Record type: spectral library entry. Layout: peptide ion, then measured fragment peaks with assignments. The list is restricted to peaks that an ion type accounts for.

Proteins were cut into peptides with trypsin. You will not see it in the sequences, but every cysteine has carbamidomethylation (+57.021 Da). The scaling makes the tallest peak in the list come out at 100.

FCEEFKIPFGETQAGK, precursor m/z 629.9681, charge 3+
280.106	3	a2
308.105	9	b2
419.123	3	int CEE
437.146	3	b3
468.713	4	b7-H2O 2+
504.270	4	y5
566.186	7	b4
588.323	3	y11 2+
685.255	4	a5
690.335	18	y7
713.255	7	b5
807.367	3	b13 2+
837.406	15	y8
841.359	4	b6
934.453	82	y9
954.435	16	b7
1047.535	8	y10
1322.702	8	y12
1451.739	25	y13
1563.773	6	y14-NH3
1580.778	40	y14
1740.805	25	y15
1887.882	100	precursor
Certainty: 0.99

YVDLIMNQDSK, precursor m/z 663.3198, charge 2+
235.138	22	a2
263.133	12	b2
342.199	5	int DLI
349.166	12	y3
378.162	85	b3
441.263	4	int VDLI
463.248	25	a4
477.225	9	y4
489.170	8	int MNQD
491.244	31	b4
574.245	7	y5-NH3
576.334	11	a5
591.267	47	y5
604.326	22	b5
705.285	5	y6-NH3
722.307	100	y6
735.364	6	b6
818.370	6	y7-NH3
835.393	62	y7
948.483	18	y8
1063.510	76	y9
1162.574	8	y10
1325.634	29	precursor
Certainty: 0.99

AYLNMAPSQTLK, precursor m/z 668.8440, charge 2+
207.110	3	a2
235.102	10	b2
348.192	5	b3
359.171	6	int LNM
361.242	4	y3
391.198	6	int YLN
414.199	2	int PSQT
430.208	6	int LNMA
462.230	10	b4
543.283	2	y10-NH3 2+
576.243	5	b5-NH3
593.274	9	b5
647.282	8	b6-NH3
673.382	100	y6
726.409	3	y7-H2O
744.420	66	y7
875.458	24	y8
989.504	24	y9
1085.562	3	y10-NH3
1102.578	16	y10
Certainty: 0.99